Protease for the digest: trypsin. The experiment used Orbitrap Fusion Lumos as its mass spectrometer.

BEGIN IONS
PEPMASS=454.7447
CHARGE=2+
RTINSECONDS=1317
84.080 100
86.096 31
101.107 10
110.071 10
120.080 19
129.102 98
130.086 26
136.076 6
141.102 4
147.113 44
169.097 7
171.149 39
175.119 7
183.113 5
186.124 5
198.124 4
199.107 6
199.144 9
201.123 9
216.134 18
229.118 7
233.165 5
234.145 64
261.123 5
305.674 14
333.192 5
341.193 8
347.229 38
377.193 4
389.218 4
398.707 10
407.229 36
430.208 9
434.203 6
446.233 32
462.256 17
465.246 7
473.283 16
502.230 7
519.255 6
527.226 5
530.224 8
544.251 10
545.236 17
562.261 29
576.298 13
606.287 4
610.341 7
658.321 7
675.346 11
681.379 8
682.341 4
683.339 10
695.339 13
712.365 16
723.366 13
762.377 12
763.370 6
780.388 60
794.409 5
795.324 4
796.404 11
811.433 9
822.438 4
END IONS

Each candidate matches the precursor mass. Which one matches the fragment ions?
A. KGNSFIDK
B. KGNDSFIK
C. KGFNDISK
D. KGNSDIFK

Final answer: C, KGFNDISK.

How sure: firm, 99%
Fragment assignments:
84.080 → imm(K-NH3)
86.096 → imm(L/I)
101.107 → a1
120.080 → imm(F)
129.102 → y1-H2O
130.086 → y1-NH3
147.113 → y1
169.097 → b2-NH3
183.113 → internal-IS-H2O
186.124 → b2
201.123 → internal-IS
216.134 → y2-H2O
234.145 → y2
333.192 → b3
347.229 → y3
430.208 → b4-NH3
446.233 → precursor-NH3++
462.256 → y4
544.251 → b5-H2O
545.236 → b5-NH3
562.261 → b5
576.298 → y5
658.321 → b6-NH3
675.346 → b6
723.366 → y6
762.377 → b7
780.388 → y7
Probably co-isolated: IDAHNALR (2+), giving y1 175.119, b2 229.118, y4 473.283, y5 610.341, y6 681.379, y7 796.404